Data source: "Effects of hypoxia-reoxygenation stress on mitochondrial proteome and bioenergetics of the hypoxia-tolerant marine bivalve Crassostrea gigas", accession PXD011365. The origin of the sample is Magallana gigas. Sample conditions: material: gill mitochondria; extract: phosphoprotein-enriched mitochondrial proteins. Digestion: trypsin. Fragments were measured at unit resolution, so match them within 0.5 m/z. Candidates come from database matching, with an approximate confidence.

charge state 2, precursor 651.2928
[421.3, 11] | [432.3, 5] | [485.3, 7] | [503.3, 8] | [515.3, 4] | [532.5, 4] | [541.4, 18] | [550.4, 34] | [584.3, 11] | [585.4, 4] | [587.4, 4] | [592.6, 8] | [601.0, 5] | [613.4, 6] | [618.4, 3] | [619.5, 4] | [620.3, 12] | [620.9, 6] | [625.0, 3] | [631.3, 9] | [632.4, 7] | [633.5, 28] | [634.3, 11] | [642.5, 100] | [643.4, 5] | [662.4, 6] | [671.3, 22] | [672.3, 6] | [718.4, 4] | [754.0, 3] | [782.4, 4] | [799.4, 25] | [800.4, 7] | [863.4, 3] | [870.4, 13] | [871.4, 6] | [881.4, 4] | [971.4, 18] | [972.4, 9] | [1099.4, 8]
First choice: TTQTAQSYC(cam)NK [99%]
Theoretical neutral mass: 1300.5718 Da; Precursor error: -0.6 ppm; Intensity explained: 75%; Bonds covered: 7 of 10; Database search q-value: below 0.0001; Residues the ladder does not order: C9-K11
Fragment assignments: {"y3+": 421.3, "b4+": 432.3, "b5-H2O+": 485.3, "b5+": 503.3, "y9-H2O++": 541.4, "y9++": 550.4, "y4+": 584.3, "y4+ isotope": 585.4, "b6-H2O+": 613.4, "b6+": 631.3, "prec-H2O++": 642.5, "y5+": 671.3, "y5+ isotope": 672.3, "b7+": 718.4, "y6-NH3+": 782.4, "y6+": 799.4, "y6+ isotope": 800.4, "b8-H2O+": 863.4, "y7+": 870.4, "y7+ isotope": 871.4, "b8+": 881.4, "y8+": 971.4, "y8+ isotope": 972.4, "y9+": 1099.4}